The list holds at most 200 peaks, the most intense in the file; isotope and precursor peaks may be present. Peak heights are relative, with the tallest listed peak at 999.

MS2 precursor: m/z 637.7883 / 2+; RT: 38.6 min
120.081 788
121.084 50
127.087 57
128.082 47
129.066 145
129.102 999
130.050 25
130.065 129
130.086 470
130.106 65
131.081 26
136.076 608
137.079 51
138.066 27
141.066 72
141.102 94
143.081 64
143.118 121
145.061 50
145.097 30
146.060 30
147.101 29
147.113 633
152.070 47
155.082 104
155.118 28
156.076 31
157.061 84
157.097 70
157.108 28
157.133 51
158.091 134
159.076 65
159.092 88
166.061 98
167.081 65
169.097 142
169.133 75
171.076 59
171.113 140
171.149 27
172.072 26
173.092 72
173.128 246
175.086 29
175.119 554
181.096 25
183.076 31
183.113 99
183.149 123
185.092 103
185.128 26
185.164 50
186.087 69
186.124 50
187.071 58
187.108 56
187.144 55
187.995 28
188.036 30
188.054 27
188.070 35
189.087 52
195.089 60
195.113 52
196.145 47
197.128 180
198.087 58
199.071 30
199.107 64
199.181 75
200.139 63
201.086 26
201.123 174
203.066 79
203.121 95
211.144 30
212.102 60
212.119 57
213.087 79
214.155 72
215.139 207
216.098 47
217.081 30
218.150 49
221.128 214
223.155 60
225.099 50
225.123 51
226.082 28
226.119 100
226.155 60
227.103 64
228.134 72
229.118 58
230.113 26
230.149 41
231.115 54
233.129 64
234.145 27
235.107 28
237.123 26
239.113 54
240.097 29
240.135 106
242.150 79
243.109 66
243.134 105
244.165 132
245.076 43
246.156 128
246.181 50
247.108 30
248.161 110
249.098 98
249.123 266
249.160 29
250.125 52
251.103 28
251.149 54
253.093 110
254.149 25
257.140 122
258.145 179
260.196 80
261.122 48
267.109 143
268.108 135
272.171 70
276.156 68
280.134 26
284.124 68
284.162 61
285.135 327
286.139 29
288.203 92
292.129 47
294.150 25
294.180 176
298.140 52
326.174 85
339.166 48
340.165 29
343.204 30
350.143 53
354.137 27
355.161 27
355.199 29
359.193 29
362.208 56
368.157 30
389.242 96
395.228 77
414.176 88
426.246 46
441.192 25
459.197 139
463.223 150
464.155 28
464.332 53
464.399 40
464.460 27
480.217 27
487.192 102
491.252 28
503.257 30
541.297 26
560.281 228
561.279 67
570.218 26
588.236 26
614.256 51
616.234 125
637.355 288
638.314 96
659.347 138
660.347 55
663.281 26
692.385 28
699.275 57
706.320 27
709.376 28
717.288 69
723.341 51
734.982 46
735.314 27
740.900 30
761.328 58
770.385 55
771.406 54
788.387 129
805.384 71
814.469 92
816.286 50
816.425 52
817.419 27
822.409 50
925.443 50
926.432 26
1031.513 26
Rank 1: SDFHETYTFK
Chance of being right: 0.99
Precursor error: +0.4 ppm
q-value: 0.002
Source protein: BCL-6 corepressor (BCOR, Q6W2J9)
Position in protein: 863-872
Taxon: Homo sapiens
Neutral mass: 1273.562 Da
Ions assigned: {"120.081": "immonium F", "121.084": "immonium F 13C", "129.102": "y1-H2O", "130.086": "y1-NH3", "136.076": "immonium Y", "137.079": "immonium Y 13C", "147.113": "y1", "203.066": "b2", "294.180": "y2", "350.143": "b6-H2O²⁺", "368.157": "internal-HET", "395.228": "y3", "414.176": "internal-FHE", "459.197": "a4", "463.223": "y7²⁺", "487.192": "b4", "588.236": "a5", "616.234": "b5", "659.347": "y5", "660.347": "y5 13C", "699.275": "b6-H2O", "717.288": "b6", "788.387": "y6", "925.443": "y7"}

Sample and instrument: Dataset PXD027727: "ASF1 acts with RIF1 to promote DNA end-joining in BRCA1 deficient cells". Material from Homo sapiens was analysed. Experimental condition: strain: HEK293T; material: cells; genotype: overexpression of SFB-tagged ASF1B; treatment: bait: SFB-ASF1B; extract: tandem affinity purification. The digesting enzyme was trypsin. Instrument: Q Exactive HF, HCD.